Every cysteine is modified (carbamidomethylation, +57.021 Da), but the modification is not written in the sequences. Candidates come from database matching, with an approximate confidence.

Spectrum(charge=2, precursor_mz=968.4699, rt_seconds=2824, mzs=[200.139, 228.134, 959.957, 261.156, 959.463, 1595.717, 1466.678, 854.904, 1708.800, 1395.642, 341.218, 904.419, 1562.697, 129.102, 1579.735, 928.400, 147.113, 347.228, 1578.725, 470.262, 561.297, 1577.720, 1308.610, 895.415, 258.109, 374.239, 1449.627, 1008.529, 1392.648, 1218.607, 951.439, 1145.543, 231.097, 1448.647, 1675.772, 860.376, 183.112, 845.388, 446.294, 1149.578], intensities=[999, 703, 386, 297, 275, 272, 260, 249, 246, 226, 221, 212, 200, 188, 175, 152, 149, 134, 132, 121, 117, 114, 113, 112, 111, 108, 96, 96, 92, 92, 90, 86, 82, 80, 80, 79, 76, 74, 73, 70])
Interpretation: NILEASYDTKFEEINK with a sodium ion in place of a proton (+21.982 Da) (unlocalised) (probable)
Neutral mass: 1934.925 Da
Fragment annotation: y1-H2O at 129.102, y1 at 147.113, a2 at 200.139, b2 at 228.134, y2 at 261.156, b3 at 341.218, y3 at 374.239, b4 at 470.262, y14^2 at 854.904, b15^2 at 895.415, b8 at 928.400, precursor-H2O^2 at 959.463, precursor-NH3^2 at 959.957, y8 at 1008.529, y9 at 1145.543, y10 at 1308.610, y11 at 1395.642, y12 at 1466.678, b13 at 1562.697, y13-H2O at 1577.720, y13-H2O+i at 1578.725, y13-H2O+2i at 1579.735, y13 at 1595.717, b14 at 1675.772, y14 at 1708.800

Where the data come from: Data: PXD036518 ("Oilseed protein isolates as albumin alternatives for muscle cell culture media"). Digested with trypsin. Spectra were recorded on Orbitrap Exploris 480 using HCD fragmentation.